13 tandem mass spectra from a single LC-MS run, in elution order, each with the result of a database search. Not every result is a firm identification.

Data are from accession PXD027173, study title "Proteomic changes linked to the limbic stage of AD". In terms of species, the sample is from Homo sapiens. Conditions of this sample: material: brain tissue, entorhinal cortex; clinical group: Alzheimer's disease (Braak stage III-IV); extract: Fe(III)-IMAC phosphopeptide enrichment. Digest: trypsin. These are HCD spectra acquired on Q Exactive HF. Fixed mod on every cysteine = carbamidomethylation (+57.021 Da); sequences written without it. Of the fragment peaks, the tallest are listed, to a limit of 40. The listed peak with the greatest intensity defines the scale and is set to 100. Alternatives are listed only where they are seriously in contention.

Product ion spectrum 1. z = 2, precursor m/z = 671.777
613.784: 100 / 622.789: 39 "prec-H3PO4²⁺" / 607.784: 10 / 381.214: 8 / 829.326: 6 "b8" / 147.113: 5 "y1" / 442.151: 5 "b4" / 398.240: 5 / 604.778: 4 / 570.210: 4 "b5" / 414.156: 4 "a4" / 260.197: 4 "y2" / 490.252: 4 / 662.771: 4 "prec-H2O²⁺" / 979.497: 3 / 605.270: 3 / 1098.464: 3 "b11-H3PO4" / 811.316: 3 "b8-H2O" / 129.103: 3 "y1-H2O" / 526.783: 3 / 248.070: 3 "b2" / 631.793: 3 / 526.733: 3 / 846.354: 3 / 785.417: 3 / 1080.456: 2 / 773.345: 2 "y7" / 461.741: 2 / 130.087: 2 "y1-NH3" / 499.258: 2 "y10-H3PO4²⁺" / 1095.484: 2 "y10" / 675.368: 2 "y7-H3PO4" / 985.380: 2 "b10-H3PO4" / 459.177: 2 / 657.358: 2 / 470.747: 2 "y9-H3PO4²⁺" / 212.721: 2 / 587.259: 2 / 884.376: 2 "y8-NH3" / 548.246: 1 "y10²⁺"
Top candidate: SCGHQTSAS(ph)SLK - 45%; SCGHQTSASS(ph)LK - 45%
Measured neutral mass: 1341.539 Da

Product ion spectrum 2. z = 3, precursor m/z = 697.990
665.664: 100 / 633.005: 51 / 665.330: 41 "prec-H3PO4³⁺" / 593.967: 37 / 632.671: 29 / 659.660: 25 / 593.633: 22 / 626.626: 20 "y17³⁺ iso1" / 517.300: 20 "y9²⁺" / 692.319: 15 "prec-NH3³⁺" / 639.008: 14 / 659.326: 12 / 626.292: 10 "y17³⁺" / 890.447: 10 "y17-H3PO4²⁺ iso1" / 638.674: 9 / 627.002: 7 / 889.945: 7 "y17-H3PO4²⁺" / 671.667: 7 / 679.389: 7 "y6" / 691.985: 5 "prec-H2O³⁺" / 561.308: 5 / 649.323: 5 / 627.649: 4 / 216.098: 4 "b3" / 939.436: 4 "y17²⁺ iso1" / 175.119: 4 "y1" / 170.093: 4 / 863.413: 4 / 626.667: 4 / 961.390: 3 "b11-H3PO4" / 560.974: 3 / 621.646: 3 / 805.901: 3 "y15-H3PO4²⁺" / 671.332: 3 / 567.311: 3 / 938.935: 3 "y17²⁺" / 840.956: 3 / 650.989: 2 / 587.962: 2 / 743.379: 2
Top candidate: GGTPAGS(ph)ARGS(ph)PTRPNPPVR - 90%
Calculated mass: 2090.9412 Da
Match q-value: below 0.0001
Measured neutral mass: 2090.948 Da

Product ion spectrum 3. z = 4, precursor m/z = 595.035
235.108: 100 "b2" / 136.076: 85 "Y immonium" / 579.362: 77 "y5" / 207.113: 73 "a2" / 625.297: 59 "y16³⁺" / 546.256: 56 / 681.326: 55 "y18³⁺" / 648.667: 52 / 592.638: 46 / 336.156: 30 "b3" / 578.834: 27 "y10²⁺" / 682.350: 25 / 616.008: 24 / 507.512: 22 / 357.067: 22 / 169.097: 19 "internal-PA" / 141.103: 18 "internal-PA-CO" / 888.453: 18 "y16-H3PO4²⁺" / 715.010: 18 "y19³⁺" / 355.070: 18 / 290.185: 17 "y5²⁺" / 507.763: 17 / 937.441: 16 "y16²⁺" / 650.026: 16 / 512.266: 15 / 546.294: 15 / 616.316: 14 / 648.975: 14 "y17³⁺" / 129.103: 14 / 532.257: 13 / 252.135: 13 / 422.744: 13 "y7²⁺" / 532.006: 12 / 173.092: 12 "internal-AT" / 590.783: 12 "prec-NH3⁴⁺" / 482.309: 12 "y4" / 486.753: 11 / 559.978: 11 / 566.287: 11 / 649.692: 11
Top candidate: YATPAPSAKS(ph)S(ph)PSKHQPPPIR - 40%; YATPAPS(ph)AKSS(ph)PSKHQPPPIR - 30%; YATPAPS(ph)AKS(ph)SPSKHQPPPIR - 10%
Measured neutral mass: 2376.111 Da

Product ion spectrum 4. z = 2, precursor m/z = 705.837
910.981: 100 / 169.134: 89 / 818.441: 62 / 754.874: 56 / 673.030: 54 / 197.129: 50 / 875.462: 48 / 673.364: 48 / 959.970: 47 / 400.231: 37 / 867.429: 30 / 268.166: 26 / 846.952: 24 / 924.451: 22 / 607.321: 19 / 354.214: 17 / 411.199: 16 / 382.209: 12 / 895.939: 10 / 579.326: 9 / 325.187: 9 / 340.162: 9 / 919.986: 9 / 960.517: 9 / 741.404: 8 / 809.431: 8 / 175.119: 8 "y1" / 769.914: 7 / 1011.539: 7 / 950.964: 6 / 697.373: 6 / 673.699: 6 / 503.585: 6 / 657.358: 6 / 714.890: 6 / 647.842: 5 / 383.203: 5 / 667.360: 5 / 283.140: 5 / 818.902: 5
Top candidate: QEVTGSSAVS(ph)PIR - 20%; QEVT(ph)GSSAVSPIR - 15%; NGGSESLFRQCR - 10%; QEVTGS(ph)SAVSPIR - 5%
Measured neutral mass: 1409.659 Da

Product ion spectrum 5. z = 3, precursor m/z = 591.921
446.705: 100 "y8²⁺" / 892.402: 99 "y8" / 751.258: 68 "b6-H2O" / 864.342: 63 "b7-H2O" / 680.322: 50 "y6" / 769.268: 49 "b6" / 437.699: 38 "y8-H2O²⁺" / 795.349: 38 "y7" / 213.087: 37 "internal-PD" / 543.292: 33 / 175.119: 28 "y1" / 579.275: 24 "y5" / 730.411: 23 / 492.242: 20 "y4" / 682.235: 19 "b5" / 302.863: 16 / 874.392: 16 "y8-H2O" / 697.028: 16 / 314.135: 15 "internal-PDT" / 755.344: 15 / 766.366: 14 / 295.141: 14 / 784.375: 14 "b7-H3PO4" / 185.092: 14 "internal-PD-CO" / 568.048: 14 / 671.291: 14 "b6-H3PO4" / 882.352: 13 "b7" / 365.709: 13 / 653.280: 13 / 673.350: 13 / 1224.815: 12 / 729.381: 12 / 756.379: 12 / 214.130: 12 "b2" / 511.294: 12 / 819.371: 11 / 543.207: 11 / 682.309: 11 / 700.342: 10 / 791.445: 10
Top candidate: RGS(ph)WDSLPDTSTTDR - 99%
Calculated mass: 1772.7367 Da
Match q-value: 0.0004
Measured neutral mass: 1772.741 Da

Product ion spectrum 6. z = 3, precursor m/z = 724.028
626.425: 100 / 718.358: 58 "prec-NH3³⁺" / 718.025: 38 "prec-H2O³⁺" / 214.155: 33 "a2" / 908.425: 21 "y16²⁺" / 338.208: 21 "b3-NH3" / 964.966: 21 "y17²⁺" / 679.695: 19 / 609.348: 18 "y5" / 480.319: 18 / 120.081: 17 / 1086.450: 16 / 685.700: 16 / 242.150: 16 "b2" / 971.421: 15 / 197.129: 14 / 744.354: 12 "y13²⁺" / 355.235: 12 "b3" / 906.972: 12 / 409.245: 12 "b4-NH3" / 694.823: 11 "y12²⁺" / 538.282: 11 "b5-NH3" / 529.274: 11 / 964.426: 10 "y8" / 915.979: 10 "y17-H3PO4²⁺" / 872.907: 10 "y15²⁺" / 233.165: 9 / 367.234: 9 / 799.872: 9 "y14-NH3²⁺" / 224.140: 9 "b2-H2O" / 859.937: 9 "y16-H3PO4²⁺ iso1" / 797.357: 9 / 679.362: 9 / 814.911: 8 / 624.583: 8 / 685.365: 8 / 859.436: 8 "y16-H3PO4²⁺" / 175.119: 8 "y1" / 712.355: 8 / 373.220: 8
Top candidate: QLLAEQVSSHITSS(ph)PLHSR - 65%; QLLAEQVSSHITS(ph)SPLHSR - 15%; QLLAEQVSSHIT(ph)SSPLHSR - 5%
Measured neutral mass: 2169.062 Da

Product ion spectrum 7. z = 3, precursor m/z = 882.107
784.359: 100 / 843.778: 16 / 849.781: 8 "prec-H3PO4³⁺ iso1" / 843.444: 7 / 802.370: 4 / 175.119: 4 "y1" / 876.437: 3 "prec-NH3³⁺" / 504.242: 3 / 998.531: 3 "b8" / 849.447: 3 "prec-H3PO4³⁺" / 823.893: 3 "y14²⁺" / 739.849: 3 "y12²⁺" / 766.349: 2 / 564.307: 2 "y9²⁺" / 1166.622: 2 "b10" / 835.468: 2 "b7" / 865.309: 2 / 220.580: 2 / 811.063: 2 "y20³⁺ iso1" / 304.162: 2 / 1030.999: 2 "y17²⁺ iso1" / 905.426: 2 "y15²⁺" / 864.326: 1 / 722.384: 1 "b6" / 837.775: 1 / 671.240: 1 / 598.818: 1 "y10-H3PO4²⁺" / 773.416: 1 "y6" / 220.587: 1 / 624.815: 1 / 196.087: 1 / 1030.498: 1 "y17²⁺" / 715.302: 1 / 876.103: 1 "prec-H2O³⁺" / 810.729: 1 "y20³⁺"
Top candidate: LTIQEHLYPAPSS(ph)PEKEQLLDR - 85%
Calculated mass: 2643.2945 Da
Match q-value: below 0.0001
Measured neutral mass: 2643.299 Da

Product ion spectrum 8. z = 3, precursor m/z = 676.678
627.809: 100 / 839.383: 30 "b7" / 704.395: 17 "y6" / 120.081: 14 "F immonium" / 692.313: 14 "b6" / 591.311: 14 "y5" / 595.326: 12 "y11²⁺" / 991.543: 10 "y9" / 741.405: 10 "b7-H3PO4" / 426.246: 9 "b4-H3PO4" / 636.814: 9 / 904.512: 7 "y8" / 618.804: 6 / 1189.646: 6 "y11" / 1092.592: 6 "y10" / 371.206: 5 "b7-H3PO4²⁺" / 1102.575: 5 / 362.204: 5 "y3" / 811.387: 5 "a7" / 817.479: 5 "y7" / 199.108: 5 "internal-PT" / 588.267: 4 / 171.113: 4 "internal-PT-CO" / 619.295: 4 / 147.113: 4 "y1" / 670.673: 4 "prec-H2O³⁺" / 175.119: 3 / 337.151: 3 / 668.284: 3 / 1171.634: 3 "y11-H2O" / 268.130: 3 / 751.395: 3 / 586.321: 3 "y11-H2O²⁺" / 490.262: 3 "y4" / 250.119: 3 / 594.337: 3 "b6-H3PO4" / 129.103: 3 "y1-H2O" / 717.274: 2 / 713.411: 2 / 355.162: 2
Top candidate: SRS(ph)LPAFPTSSLLTQSQK - 65%; S(ph)RSLPAFPTSSLLTQSQK - 35%
Measured neutral mass: 2027.012 Da

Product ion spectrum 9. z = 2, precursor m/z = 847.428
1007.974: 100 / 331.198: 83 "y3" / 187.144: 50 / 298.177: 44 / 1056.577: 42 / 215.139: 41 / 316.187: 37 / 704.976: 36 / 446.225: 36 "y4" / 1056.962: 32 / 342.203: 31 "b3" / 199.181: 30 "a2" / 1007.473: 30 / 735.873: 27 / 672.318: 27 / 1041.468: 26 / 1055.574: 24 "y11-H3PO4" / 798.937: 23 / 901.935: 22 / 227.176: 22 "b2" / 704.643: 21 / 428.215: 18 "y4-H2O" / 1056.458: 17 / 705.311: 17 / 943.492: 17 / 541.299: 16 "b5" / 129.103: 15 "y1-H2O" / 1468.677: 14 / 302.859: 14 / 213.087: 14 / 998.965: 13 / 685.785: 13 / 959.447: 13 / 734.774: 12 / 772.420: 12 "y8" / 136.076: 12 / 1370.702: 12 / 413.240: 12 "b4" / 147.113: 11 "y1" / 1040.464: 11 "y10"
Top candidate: LLDAQLS(ph)TGGIVDPSK - 85%; LLDAQLST(ph)GGIVDPSK - 15%
Calculated mass: 1692.8335 Da
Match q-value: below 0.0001
Measured neutral mass: 1692.841 Da

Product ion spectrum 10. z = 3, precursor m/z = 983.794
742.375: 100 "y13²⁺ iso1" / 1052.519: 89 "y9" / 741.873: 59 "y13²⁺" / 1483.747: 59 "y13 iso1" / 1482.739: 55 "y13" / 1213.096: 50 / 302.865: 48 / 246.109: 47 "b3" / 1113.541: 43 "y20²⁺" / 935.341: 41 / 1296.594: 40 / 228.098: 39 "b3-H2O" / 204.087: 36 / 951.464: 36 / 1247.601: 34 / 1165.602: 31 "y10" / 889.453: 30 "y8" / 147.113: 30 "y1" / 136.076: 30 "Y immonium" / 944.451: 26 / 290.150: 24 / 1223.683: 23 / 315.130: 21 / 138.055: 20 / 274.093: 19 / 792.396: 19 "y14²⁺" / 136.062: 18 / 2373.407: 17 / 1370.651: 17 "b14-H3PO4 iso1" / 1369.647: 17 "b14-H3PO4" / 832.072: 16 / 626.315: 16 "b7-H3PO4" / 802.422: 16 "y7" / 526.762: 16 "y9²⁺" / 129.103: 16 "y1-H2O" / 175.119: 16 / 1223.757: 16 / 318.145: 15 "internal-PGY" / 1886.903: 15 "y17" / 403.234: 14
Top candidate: SSAIS(ph)PTPEISSETPGYIYSSNFHAVK - 70%; SSAISPT(ph)PEISSETPGYIYSSNFHAVK - 20%
Measured neutral mass: 2948.360 Da

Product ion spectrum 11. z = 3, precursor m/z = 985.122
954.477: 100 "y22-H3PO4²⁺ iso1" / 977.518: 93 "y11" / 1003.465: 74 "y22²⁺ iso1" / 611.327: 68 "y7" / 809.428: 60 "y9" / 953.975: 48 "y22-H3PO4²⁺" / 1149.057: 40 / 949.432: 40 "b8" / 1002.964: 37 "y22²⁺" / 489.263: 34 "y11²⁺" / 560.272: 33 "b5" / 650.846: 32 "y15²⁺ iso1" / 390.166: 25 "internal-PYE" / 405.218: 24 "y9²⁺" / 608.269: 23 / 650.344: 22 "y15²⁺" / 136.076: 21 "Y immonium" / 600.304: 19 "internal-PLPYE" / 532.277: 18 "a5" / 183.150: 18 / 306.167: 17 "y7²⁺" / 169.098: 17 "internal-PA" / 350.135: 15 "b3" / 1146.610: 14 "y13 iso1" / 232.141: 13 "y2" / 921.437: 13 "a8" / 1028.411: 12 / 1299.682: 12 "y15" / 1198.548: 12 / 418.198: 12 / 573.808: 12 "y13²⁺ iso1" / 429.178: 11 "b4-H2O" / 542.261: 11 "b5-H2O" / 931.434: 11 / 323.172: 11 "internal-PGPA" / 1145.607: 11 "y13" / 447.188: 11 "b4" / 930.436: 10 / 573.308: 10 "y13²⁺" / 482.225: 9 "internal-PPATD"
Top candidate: EGYPLPYEPPATDGS(ph)PGPAPAPTPGPGAGR - 75%; EGYPLPYEPPAT(ph)DGSPGPAPAPTPGPGAGR - 10%
Measured neutral mass: 2952.344 Da

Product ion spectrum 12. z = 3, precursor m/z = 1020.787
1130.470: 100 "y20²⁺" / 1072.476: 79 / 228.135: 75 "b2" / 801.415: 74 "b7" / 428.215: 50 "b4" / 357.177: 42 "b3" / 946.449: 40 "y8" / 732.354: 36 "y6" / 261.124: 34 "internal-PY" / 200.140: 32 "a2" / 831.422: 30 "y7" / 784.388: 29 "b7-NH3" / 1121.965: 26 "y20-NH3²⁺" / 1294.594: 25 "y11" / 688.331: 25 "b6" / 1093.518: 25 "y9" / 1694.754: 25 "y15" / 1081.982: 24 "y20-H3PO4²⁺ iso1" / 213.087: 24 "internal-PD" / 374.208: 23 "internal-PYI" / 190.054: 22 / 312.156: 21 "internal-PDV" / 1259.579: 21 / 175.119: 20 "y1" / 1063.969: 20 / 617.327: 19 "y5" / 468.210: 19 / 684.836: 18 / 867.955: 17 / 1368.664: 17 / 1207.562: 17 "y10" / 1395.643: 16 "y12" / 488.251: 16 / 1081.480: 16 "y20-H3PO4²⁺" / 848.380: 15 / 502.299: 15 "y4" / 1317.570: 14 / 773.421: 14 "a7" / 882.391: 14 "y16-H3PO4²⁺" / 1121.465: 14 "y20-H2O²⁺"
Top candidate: NLEAPYIPDVSS(ph)PSDTSNFDVDDDVLR - 95%
Calculated mass: 3059.3285 Da
Measured neutral mass: 3059.339 Da

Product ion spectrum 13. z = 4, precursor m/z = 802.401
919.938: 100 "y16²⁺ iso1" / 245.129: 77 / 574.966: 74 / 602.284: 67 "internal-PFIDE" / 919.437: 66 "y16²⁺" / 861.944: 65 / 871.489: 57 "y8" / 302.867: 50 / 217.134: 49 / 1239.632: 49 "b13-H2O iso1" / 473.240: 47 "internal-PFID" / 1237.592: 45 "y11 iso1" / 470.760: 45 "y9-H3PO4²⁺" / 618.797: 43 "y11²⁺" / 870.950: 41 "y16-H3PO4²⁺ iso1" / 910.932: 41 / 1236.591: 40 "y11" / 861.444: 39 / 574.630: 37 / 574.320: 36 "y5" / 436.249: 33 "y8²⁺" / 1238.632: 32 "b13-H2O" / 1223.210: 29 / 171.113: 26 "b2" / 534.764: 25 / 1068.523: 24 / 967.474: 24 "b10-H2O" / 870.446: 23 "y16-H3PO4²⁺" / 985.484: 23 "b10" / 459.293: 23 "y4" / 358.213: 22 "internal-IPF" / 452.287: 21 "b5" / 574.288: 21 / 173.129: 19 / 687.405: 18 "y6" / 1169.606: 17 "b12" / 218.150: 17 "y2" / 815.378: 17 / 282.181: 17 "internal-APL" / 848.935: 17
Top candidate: VAPLATTEDSLASIPFIDEPTS(ph)PSIDLQAK - 90%
Calculated mass: 3205.5683 Da
Measured neutral mass: 3205.575 Da